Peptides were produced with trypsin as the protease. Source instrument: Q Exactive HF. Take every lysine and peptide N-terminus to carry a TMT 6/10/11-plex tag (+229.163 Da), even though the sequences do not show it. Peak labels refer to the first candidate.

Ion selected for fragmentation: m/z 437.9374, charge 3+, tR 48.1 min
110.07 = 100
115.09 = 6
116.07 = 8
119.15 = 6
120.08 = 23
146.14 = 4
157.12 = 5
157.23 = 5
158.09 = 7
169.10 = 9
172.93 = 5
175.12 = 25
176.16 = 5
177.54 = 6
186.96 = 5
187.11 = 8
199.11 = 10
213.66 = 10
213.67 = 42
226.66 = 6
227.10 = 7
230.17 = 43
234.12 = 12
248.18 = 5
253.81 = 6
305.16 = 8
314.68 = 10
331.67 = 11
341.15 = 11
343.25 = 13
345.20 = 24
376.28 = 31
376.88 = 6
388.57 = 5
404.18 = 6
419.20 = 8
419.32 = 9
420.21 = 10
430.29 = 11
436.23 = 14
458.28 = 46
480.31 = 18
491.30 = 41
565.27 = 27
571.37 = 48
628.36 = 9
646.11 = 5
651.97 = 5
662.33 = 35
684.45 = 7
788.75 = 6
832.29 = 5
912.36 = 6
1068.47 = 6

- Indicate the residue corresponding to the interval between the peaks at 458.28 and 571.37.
  The gap is 113.09, which matches leucine or isoleucine (L/I), residue mass 113.08.

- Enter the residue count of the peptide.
  A total of 7 residues.

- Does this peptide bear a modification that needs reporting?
  Nope.

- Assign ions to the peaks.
  376.28 y1
491.30 y2
628.36 y3
314.68 y3(2+)
345.20 b1
458.28 b2
571.37 b3
684.45 b4
430.29 a2
110.07 Imm-H
230.17 whole tag

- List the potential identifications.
  DLLLHDK
Assignment confidence: 99%

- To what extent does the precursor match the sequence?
  Calc. m/z 437.9394, error -4.6 ppm.

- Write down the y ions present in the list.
  y1, y2 and y3.

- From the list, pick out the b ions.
  b1, b2, b3 and b4.